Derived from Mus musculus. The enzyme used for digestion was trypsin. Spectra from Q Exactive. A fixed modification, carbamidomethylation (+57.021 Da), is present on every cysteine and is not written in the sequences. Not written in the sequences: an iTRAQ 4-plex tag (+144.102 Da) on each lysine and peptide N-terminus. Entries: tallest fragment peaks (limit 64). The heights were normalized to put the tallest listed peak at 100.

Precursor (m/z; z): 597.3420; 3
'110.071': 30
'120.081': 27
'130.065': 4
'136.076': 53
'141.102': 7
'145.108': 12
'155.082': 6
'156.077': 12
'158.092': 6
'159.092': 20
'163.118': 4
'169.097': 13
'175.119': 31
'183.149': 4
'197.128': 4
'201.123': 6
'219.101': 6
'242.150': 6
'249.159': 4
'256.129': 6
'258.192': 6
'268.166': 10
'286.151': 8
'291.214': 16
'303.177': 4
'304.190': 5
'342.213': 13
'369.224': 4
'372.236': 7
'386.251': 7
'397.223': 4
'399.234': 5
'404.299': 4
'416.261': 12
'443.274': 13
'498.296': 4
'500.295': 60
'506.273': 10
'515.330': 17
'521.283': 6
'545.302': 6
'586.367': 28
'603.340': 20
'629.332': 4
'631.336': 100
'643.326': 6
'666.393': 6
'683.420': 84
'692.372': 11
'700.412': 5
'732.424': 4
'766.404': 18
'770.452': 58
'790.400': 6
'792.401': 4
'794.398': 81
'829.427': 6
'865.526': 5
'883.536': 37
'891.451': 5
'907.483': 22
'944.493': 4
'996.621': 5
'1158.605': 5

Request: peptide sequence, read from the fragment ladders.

Precursor: m/z 597.3420; charge: 3+; neutral mass: 1789.004 Da.

y ions in order from the C-terminus, measured from water plus a proton (19.018):
y1 175.119: +156.101 = R
y2 303.177: +128.058 = Q
y3 416.261: +113.084 = L/I
y4 515.330: +99.069 = V
y5 586.367: +71.037 = A
y6 683.420: +97.053 = P
y7 770.452: +87.032 = S
y8 883.536: +113.084 = L/I
y9 996.621: +113.085 = L/I
What is left from the last y ion to MH+: 793.39 = a gap (residues unknown)

Starting from a proton (1.007), the b series reads from the N-terminus:
b1 258.192: +257.185 = L/I with the terminal +144.10
b2 372.236: +114.044 = N
b3 443.274: +71.038 = A
b4 500.295: +57.021 = G
b5 631.336: +131.041 = M
b6 794.398: +163.062 = Y
b7 907.483: +113.085 = L/I

The peptide in the match is INAGMYILSPAVLQR, at 1789.004 Da by calculation. These steps cannot tell L from I.

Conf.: 99%
Fragment annotation: 175.12 -> y1 | 303.18 -> y2 | 416.26 -> y3 | 515.33 -> y4 | 586.37 -> y5 | 683.42 -> y6 | 342.21 -> y6 2+ | 770.45 -> y7 | 883.54 -> y8 | 996.62 -> y9 | 258.19 -> b1 | 372.24 -> b2 | 443.27 -> b3 | 500.30 -> b4 | 631.34 -> b5 | 794.40 -> b6 | 907.48 -> b7 | 158.09 -> y1-NH3 | 286.15 -> y2-NH3 | 399.23 -> y3-NH3 | 666.39 -> y6-NH3 | 865.53 -> y8-H2O | 603.34 -> a5 | 766.40 -> a6 | 141.10 -> int(PA-CO) | 169.10 -> int(PA) | 201.12 -> int(LS) | 242.15 -> int(LQ) | 256.13 -> int(SPA) | 268.17 -> int(PAV) | 521.28 -> int(MYIL) | 136.08 -> imm(Y) | 145.11 -> cleaved tag